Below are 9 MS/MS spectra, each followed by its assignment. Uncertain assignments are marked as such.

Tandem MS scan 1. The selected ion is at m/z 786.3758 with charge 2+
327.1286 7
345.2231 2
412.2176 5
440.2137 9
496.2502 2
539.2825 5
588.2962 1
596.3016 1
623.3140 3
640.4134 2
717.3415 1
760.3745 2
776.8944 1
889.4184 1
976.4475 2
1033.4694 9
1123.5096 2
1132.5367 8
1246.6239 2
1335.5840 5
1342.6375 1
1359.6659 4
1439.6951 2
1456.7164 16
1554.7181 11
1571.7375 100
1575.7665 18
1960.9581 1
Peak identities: b3 at 327.13 | y3 at 345.22 | y10++ at 623.31 | y11-NH3 at 1342.64 | y11 at 1359.67 | y12-NH3 at 1439.70 | y12 at 1456.72 | parent at 1571.74
Best candidate: DPNERDSWRAVAR
Match confidence: 90%
Close rivals: nothing close
Modifications: none; Protein match: Isoform 3 of Kinesin-like protein KIF1B (KIF1B, O60333-3); Measured neutral mass: 1570.737 Da; Residues the ladder does not order: E4-A10, V11-R13

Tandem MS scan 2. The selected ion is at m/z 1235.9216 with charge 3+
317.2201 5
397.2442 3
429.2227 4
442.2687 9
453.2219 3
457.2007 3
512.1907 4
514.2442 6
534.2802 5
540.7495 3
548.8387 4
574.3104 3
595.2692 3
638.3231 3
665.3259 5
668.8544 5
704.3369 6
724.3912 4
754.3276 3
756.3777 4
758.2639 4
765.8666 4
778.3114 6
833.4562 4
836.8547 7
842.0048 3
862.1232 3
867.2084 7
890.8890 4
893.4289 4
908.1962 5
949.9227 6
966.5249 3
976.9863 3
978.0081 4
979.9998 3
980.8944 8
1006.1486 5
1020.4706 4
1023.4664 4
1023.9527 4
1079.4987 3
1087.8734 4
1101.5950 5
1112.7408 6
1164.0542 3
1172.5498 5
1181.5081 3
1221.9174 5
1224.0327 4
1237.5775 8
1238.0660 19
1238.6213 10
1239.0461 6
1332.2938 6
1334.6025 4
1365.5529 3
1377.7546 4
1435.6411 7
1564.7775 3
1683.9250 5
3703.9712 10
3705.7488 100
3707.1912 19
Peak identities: b4 at 442.27 | y4 at 534.28 | y13-H2O++ at 765.87 | y8 at 1020.47 | b18++ at 1079.50 | y11 at 1334.60 | y12 at 1435.64 | parent at 3705.75
Best candidate: TVIQIHMC[+57.0215]EEEEGDLLLFLTGQEEIDEAC[+57.0215]KR
Match confidence: 60%
Close rivals: anything else, 40%
Measured neutral mass: 3704.743 Da

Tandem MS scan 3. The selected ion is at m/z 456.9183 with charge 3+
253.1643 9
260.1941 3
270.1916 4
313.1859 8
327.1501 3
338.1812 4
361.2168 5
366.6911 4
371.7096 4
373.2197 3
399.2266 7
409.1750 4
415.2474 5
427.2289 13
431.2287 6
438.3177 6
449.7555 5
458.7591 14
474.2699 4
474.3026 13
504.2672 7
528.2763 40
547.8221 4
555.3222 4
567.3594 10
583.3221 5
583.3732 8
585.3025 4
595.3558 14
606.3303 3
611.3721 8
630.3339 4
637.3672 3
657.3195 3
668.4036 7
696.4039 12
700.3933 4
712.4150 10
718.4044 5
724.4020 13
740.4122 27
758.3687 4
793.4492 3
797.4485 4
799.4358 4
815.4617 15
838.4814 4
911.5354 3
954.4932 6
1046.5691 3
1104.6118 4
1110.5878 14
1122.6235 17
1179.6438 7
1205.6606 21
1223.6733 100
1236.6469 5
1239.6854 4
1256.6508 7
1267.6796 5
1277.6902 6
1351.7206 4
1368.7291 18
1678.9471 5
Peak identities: y3 at 361.22 | b7++ at 366.69 | y4 at 474.30 | y5 at 637.37 | y6 at 724.40 | parent at 1368.73
Best candidate: LGHSHLSYLSVR
Match confidence: 90%
Close rivals: nothing close
Modifications: none; Protein match: Galectin-2 (LGALS2, P05162); Measured neutral mass: 1367.733 Da; Residues the ladder does not order: L1-L6, S10-R12

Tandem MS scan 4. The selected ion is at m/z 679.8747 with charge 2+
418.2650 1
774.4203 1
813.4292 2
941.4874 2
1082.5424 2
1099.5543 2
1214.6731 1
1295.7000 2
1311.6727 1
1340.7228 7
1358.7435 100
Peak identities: y4 at 418.27 | y7 at 774.42 | b7 at 813.43 | b8 at 941.49 | b10-NH3 at 1082.54 | b10 at 1099.55 | parent at 1358.74
Best candidate: ISVREPMQTGIK
Match confidence: 90%
Close rivals: nothing close
Modifications: none; Protein match: ATP synthase F(1) complex subunit alpha, mitochondrial (ATP5F1A, P25705); Measured neutral mass: 1357.735 Da; Residues the ladder does not order: I1-E5, P6-M7, T9-G10, I11-K12

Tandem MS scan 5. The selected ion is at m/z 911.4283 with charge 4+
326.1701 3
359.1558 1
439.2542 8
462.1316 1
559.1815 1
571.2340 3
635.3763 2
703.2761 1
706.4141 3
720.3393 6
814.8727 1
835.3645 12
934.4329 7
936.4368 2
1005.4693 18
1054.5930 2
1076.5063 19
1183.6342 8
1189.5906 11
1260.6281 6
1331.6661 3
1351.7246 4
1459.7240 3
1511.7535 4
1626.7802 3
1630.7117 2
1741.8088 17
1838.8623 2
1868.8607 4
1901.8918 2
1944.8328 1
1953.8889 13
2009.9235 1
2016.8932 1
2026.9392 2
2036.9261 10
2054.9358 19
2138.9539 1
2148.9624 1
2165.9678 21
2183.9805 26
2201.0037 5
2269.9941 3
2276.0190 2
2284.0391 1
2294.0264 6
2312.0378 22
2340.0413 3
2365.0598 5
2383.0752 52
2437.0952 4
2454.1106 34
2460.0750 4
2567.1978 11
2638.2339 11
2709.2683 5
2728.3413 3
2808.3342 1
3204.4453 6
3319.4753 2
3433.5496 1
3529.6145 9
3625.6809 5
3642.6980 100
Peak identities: y8 at 1054.59 | y9 at 1183.63 | b23 at 2460.08
Best candidate: QSSMDSEGNFNPQPVDTSNITIPEKLEYFINK
Match confidence: 60%
Close rivals: anything else, 40%
Measured neutral mass: 3641.684 Da

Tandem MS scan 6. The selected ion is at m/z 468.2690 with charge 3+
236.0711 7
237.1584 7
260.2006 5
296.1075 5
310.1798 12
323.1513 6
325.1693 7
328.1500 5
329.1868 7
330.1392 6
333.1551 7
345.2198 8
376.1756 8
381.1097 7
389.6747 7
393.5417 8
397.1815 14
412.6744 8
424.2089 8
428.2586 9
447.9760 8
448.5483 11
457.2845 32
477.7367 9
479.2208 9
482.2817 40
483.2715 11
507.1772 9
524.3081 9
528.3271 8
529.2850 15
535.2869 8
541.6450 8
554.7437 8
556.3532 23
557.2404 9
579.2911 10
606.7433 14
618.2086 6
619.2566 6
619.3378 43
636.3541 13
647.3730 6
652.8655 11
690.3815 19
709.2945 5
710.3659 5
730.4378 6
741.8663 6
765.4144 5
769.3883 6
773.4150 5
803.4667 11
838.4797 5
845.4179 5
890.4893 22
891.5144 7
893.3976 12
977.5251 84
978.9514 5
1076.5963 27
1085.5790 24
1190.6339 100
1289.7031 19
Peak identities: y5++ at 310.18 | y3 at 345.22 | y4 at 482.28 | y5 at 619.34 | y12-H2O++ at 636.35 | y6 at 690.38 | y7 at 803.47 | y8 at 890.49 | y9 at 977.53 | y10 at 1076.60 | y11 at 1190.63 | y12 at 1289.70
Best candidate: IVNVSSLAHHLGR
Match confidence: 99%
Close rivals: nothing close
Modifications: none; Protein match: Retinol dehydrogenase 11 (RDH11, Q8TC12); Measured neutral mass: 1401.785 Da; Residues the ladder does not order: L11-R13

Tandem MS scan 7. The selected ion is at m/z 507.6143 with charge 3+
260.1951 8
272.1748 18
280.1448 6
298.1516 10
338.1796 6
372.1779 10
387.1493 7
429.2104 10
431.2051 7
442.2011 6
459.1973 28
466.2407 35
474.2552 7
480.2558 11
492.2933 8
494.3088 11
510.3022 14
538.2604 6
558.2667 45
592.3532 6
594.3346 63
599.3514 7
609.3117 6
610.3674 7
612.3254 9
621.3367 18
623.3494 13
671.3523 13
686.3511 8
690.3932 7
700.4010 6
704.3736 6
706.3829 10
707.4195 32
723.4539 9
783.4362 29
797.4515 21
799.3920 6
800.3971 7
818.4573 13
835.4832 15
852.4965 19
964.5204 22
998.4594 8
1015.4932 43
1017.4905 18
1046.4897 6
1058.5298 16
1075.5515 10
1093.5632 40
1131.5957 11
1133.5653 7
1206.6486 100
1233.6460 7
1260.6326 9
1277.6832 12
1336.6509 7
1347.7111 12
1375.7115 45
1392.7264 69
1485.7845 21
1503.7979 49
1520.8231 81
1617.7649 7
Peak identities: b2-NH3 at 298.15 | y2 at 338.18 | internal LEE at 372.18 | internal EEQ at 387.15 | internal WLE at 429.21 | y3 at 466.24 | y7-NH3++ at 474.26 | y4 at 594.33 | b5 at 686.35 | y5-NH3 at 690.39 | y5 at 707.42 | y6-NH3 at 818.46 | y6 at 835.48 | y7 at 964.52 | y8-H2O at 1075.55 | y8 at 1093.56 | y9 at 1206.65 | y10-NH3 at 1375.71 | y10 at 1392.73 | parent at 1520.82
Best candidate: KWLEEQLKQYR
Match confidence: 99%
Close rivals: nothing close
Modifications: none; Protein match: Golgin subfamily A member 3 (GOLGA3, Q08378); Measured neutral mass: 1519.821 Da; Residues the ladder does not order: Y10-R11

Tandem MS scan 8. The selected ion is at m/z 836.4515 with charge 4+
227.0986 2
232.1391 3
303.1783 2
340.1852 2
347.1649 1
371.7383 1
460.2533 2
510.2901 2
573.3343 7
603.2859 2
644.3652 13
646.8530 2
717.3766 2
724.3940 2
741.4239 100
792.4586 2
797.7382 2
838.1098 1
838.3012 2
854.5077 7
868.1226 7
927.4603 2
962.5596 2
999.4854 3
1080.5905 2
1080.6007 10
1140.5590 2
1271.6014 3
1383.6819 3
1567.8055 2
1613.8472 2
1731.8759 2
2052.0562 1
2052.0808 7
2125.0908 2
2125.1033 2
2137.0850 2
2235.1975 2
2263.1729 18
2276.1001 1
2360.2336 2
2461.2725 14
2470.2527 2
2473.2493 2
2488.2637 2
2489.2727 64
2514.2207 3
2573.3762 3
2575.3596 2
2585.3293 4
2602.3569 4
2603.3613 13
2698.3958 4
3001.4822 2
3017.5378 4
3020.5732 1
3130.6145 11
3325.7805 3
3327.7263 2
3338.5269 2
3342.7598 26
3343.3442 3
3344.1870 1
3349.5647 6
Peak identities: y2 at 232.14 | internal PEI at 340.19 | y3 at 347.16 | y4 at 460.25 | internal PALLD at 510.29 | y5 at 573.33 | y6 at 644.37 | y7-NH3 at 724.39 | y7 at 741.42 | b7 at 792.46 | y8 at 854.51 | b23+++ at 868.12 | b9 at 962.56 | y10 at 1080.60 | y29-NH3++ at 1613.85 | b18 at 2052.08 | b20 at 2263.17 | b21 at 2360.23 | a22 at 2461.27 | b22 at 2489.27 | b23-NH3 at 2585.33 | b23 at 2602.36 | y27 at 3017.54 | y28 at 3130.61 | parent at 3342.76
Best candidate: VLLSLEHGLWAPNLHFHSPNPEIPALLDGR
Match confidence: 90%
Close rivals: nothing close
Modifications: none; Protein match: Fatty acid synthase (FASN, P49327); Measured neutral mass: 3341.777 Da; Residues the ladder does not order: V1-L2, S4-H7, G8-L9, W10-S18, P19-N20, G29-R30

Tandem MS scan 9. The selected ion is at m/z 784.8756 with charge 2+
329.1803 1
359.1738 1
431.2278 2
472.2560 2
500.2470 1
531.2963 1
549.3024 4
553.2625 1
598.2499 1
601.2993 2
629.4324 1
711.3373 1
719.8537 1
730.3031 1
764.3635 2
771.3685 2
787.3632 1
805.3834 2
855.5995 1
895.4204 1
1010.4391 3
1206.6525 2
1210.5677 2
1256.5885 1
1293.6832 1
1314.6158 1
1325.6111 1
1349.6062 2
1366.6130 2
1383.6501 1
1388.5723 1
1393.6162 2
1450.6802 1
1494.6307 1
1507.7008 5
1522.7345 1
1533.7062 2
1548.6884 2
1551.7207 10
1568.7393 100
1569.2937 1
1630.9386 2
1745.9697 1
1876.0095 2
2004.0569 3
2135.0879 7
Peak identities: b3 at 359.17 | b4 at 472.26 | b5 at 601.30 | y6-H2O at 764.36 | y9 at 1210.57 | parent at 1568.74
Best candidate: NMLLEWC[+57.0215]RAM[+15.9949]TK
Match confidence: 40%
Close rivals: anything else, 60%
Measured neutral mass: 1567.737 Da

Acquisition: Organism: Homo sapiens. Digest: trypsin. Run on Q Exactive. Multiply charged fragments may be listed at their singly charged m/z, since the data were charge-deconvoluted.